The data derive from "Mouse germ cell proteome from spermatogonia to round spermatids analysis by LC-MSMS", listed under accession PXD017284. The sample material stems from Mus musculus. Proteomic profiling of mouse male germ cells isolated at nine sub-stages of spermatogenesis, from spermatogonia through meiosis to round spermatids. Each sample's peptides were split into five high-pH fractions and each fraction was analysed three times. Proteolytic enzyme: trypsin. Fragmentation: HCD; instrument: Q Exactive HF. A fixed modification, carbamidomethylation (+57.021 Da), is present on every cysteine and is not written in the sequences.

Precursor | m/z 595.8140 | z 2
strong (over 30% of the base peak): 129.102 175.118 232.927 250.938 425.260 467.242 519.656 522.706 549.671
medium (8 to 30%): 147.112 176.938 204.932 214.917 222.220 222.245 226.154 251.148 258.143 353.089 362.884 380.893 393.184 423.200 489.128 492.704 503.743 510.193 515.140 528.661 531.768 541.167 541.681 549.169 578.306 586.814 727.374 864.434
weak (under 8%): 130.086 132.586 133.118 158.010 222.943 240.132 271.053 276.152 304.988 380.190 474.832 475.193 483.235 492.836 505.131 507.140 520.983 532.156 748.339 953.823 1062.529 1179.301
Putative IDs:
1. KPTHLNSHEK: 90%
Molecular formula: C51H83N17O16
Precursor mass error: -5.8 ppm
Matched intensity: 15%
Backbone bonds with an ion: 6 of 9
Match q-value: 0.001
Order not fixed by the main ion series: L5-H8
Ions assigned: 129.102 is y(1)-H2O | 130.086 is y(1)-NH3 | 147.112 is y(1) | 226.154 is b(2) | 258.143 is y(2)-H2O | 276.152 is y(2) | 483.235 is y(8)++ | 531.768 is y(9)++ | 586.814 is precursor-H2O++ | 727.374 is y(6) | 864.434 is y(7) | 1062.529 is y(9)